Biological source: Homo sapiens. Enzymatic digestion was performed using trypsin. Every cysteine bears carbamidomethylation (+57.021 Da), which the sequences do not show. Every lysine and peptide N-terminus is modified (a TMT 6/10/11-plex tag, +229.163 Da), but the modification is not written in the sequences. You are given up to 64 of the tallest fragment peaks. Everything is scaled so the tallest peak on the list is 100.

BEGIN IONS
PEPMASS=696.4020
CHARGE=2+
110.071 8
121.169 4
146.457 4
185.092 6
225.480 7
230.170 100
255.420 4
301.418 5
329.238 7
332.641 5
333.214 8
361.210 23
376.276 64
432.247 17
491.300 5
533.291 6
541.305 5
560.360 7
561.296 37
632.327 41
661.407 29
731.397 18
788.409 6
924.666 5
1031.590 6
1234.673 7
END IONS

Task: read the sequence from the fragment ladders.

The precursor m/z of 696.4020 at charge 2+ translates to a neutral mass of 1390.789 Da.

The y ions, taken from the C-terminus, build up from water plus a proton (19.018):
y1 376.276: +357.258 = K(+229.16)
y2 491.300: +115.024 = D
y4 661.407: +170.107 = a mass that would fit A + V, or G + L/I
y? 1031.590: +370.183 = a stretch of undetermined residues
Whole peptide (MH+) minus the last y ion: 360.21 = M with the terminal +229.16

Reading the b ions from the N-terminus, with a proton (1.007) as the start:
b1 361.210: +360.203 = M with the terminal +229.16
b2 432.247: +71.037 = A
b3 561.296: +129.049 = E
b4 632.327: +71.031 = A
b5 731.397: +99.070 = V
b6 788.409: +57.012 = G
(MH+ - H2O) less the final b ion: 585.38 = a stretch of undetermined residues

From b 788.409, y 491.300 and the neutral mass: 113.10 = L/I

Calculated mass 1390.790 Da; matched peptide MAEAVGIDK. Telling L from I takes more than these masses.

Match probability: 99%
Annotated peaks:
230.170	tag ion
333.214	a1
361.210	b1
376.276	y1
432.247	b2
491.300	y2
533.291	a3
561.296	b3
632.327	b4
661.407	y4
731.397	b5
788.409	b6
1031.590	y8